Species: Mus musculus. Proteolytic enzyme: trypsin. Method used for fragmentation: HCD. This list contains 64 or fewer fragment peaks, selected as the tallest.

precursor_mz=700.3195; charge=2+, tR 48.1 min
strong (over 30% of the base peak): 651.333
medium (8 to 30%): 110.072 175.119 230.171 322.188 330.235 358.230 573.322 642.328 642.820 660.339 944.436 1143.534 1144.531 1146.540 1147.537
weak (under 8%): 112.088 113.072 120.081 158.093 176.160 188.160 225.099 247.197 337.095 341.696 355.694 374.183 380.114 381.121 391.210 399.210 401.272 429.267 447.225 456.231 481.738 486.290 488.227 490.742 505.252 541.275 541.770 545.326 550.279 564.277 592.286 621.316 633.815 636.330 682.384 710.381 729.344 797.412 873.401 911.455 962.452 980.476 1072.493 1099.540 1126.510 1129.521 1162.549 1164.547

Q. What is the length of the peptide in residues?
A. Peptide length = 10 residues.

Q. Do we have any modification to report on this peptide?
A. Yes, the peptide bears a TMT 6/10/11-plex tag on the N-terminus and phosphorylation on S8.

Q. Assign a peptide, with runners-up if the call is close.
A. [+229.1629]-QAGSHSNS[+79.9663]FR (0.99)

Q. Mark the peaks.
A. 651.33: prec-H3PO4²⁺ | 230.17: whole tag | 175.12: y1 | 358.23: b1 | 110.07: immonium H | 322.19: y2 | 573.32: b4 | 944.44: y9-H3PO4 | 330.24: a1 | 710.38: b5 | 456.23: b7²⁺ | 682.38: a5 | 490.74: b8-H3PO4²⁺ | 429.27: b2 | 112.09: immonium R-NH3 | 486.29: b3 | 592.29: y5-H3PO4 | 399.21: b6²⁺ | 545.33: a4 | 797.41: b6 | 158.09: y1-NH3 | 873.40: y8-H3PO4 | 911.46: b7 | 391.21: y3-H3PO4 | 505.25: y4-H3PO4 | 401.27: a2 | 355.69: b5²⁺ | 980.48: b8-H3PO4 | 564.28: b9-H3PO4²⁺ | 447.23: b7-H2O²⁺ | 225.10: int SH | 729.34: y6-H3PO4 | 120.08: immonium F

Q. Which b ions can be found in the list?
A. b1, b2, b3, b4, b5, b6 and b7.

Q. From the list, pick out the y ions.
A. y1 and y2.

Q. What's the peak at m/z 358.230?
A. The peak at m/z 358.230 is b1: the first residue (Q), charge 1+.